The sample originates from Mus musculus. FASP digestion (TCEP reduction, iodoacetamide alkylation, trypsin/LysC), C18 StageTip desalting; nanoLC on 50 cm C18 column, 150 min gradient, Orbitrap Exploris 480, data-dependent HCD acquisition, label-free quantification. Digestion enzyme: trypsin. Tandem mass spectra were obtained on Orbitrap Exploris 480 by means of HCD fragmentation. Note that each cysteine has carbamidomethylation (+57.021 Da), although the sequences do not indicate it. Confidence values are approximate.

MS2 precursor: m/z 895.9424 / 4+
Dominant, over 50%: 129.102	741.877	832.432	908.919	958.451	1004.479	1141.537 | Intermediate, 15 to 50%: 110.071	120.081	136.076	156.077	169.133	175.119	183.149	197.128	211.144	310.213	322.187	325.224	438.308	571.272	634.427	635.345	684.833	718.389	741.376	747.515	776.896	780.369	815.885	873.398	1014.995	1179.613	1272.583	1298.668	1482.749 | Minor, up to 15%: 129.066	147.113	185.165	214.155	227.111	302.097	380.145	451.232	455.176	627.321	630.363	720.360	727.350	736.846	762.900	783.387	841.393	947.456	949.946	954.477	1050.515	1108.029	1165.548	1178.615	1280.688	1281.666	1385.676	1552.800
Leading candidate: LPVKPVIGGSSSEDDAIVADASSLMHGDNPGLEFR - 99%
Mods: none
Elemental formula: C154H246N42O54S
Error: -3.1 ppm
Cleavages seen: 25 of 34
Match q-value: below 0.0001
Source protein: Adhesion G protein-coupled receptor L2 (Adgrl2, Q8JZZ7)
Location: 1313-1347
Order not shown by the fragments: L1-P2, P5-V6, G8-E13, P30-L32
Fragment matches:
- 958.451: y18(2+)
- 1004.479: y9
- 1141.537: y10
- 908.919: y17(2+)
- 832.432: y7
- 718.389: y6
- 1272.583: y11
- 110.071: immonium H
- 211.144: b2
- 873.398: y16(2+)
- 815.885: y15(2+)
- 197.128: PV internal
- 1014.995: y19(2+)
- 741.376: b15(2+)
- 310.213: b3
- 322.187: y2
- 169.133: PV-CO internal
- 120.081: immonium F
- 571.272: y10(2+)
- 634.427: b6
- 175.119: y1
- 183.149: a2
- 747.515: b7
- 776.896: b16(2+)
- 325.224: PVK internal
- 438.308: b4
- 780.369: y14(2+)
- 947.456: y8
- 302.097: DDA internal
- 1050.515: y20(2+)
- 1165.548: y22(2+)
- 1385.676: y12
- 1552.800: b16
- 451.232: y3
- 949.946: y18-NH3(2+)
- 1108.029: y21(2+)
- 736.846: y13(2+)